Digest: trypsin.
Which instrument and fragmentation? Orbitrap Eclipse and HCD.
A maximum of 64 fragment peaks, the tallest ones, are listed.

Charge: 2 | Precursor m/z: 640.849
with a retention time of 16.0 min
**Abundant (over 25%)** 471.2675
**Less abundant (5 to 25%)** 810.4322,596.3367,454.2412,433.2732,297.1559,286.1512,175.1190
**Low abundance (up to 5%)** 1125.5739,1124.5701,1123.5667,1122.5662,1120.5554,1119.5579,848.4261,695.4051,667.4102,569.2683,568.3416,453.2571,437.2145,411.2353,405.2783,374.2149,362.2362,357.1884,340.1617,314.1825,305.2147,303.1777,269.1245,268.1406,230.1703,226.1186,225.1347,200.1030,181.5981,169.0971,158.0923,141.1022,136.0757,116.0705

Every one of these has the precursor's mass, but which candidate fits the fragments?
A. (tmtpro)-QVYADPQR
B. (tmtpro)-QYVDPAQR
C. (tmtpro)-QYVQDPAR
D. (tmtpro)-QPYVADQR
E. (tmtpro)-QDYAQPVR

Pick B, (tmtpro)-QYVDPAQR.

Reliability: high, 99%
Fragment ions: Imm-Y 136.0757, int(PA-CO) 141.1022, y1-NH3+ 158.0923, int(PA) 169.0971, y1+ 175.1190, int(AQ) 200.1030, y2-NH3+ 286.1512, int(PAQ) 297.1559, y2+ 303.1777, whole tag 305.2147, y3-NH3+ 357.1884, y3+ 374.2149, a1+ 405.2783, b1+ 433.2732, y4-H2O+ 453.2571, y4-NH3+ 454.2412, y4+ 471.2675, a2+ 568.3416, y5-NH3+ 569.2683, b2+ 596.3367, a3+ 667.4102, b3+ 695.4051, b4+ 810.4322, y7+ 848.4261